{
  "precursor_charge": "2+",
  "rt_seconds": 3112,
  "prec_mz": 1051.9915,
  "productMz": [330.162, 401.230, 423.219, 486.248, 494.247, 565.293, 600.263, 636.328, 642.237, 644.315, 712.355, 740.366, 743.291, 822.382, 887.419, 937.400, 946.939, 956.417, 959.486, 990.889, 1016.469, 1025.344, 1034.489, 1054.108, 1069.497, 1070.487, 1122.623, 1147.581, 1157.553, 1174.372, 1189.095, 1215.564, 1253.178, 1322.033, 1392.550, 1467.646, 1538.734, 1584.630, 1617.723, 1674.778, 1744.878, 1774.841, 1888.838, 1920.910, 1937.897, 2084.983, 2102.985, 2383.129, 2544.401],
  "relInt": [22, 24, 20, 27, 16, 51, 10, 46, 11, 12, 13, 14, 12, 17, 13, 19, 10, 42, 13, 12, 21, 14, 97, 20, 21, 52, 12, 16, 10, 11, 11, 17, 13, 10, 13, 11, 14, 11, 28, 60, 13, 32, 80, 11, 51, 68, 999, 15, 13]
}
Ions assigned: y3 (423.219) | y4 (494.247) | y5 (565.293) | y6 (636.328) | y9 (1034.489) | y10 (1147.581) | y14 (1617.723) | y15 (1674.778) | y16(2+) (887.419) | y17 (1888.838) | b3 (330.162) | b5 (486.248) | b7 (712.355) | b9 (956.417) | b10 (1069.497) | b13 (1467.646) | b18 (1937.897) | y9-H2O (1016.469) | b18-NH3 (1920.910) | prec (2102.985)
Ranking:
1) TLDVGPEDELPDWAAAKEF 99%
Modified residues: none | Elemental formula: C95H139N21O33 | Calculated monoisotopic mass: 2101.9844 Da | Precursor mass error: -7.6 ppm | Backbone bonds with an ion: 12 of 18 | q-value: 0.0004 | Source protein: Phosphorylase b kinase gamma catalytic chain, liver/testis isoform (PHKG2, P15735) | Precursor neutral mass: 2101.968 Da

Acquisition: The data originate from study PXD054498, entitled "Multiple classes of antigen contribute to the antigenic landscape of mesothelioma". Sample origin: Homo sapiens. Recorded for this sample: material: pleural effusion cells; clinical group: epithelioid malignant pleural mesothelioma; extract: HLA class I peptides (W6/32 immunoprecipitation). Which protease was used? None; the peptides were measured undigested. The mass spectrometer was Bruker Daltonics timsTOF series.